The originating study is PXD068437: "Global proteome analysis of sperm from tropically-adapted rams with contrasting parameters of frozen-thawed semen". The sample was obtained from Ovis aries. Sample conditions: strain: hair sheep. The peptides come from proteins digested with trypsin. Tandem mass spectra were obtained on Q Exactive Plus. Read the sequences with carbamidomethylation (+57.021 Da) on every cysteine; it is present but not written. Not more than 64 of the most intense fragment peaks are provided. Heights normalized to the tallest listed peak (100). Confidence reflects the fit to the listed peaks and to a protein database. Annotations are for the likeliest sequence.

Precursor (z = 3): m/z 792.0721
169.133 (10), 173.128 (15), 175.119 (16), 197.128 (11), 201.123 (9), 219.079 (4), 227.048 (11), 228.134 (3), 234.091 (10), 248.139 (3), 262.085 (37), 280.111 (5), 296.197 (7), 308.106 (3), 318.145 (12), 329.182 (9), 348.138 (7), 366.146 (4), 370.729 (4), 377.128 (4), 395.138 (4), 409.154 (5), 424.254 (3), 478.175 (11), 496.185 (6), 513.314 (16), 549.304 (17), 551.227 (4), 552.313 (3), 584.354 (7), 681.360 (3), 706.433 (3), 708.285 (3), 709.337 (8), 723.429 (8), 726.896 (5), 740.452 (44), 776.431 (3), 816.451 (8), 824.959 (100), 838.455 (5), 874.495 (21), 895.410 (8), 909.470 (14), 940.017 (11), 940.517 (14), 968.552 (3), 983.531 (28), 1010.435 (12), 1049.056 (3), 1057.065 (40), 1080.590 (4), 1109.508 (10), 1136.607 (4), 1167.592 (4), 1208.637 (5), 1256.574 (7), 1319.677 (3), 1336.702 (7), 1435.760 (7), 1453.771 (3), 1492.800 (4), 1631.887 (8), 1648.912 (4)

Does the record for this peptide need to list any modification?
No, nothing to report.

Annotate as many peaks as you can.
175.119: y1+ | 513.314: y4+ | 740.452: y6+ | 370.729: y6++ | 549.304: y9++ | 726.896: y12++ | 776.431: y13++ | 1648.912: y14+ | 824.959: y14++ | 874.495: y15++ | 940.017: y16++ | 983.531: y17++ | 1057.065: y18++ | 262.085: b2+ | 409.154: b3+ | 496.185: b4+ | 723.429: y6-NH3+ | 838.455: y7-NH3+ | 1208.637: y10-NH3+ | 1336.702: y11-NH3+ | 1435.760: y12-NH3+ | 1631.887: y14-NH3+ | 816.451: y14-NH3++ | 478.175: b4-H2O+ | 708.285: b6-H2O+ | 234.091: a2+ | 169.133: internal VP-CO | 197.128: internal VP | 219.079: internal SM | 228.134: internal VQ | 280.111: internal CF-CO | 296.197: internal VPV | 308.106: internal CF | 348.138: internal FSM-H2O | 366.146: internal FSM | 377.128: internal CFS-H2O | 395.138: internal CFS | 424.254: internal PVVQ | 552.313: internal PVVQQ | 681.360: internal PVVQQE | 940.517: y16++ M+1

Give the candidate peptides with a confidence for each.
TCFSMVPVVQQELDARPQLR
Est. probability: 0.99
Alternative assignments: n/a